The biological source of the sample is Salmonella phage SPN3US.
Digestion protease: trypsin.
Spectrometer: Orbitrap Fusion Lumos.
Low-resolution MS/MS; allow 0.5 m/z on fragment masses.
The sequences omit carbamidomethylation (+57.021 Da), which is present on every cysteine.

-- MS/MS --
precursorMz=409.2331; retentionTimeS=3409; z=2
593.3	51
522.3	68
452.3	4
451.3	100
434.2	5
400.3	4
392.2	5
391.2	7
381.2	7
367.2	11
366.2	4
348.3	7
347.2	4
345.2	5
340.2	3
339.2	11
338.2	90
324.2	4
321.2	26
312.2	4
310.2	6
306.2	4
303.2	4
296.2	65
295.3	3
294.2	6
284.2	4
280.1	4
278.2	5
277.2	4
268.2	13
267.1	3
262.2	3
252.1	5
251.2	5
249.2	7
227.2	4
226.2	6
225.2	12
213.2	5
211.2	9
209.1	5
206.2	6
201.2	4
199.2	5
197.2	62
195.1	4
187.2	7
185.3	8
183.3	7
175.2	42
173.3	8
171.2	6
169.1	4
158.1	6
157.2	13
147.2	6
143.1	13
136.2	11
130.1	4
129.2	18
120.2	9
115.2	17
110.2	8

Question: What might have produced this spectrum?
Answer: (pyro)-QIAAIYR (99%)

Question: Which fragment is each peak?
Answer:
- y(1), 175.2
- y(2), 338.2
- y(3), 451.3
- y(4), 522.3
- y(5), 593.3
- b(2), 225.2
- b(3), 296.2
- b(4), 367.2
- y(1)-H2O, 157.2
- y(2)-NH3, 321.2
- y(3)-NH3, 434.2
- b(3)-H2O, 278.2
- a(2), 197.2
- a(3), 268.2
- imm Y, 136.2

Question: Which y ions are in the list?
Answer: y1, y2, y3, y4 and y5.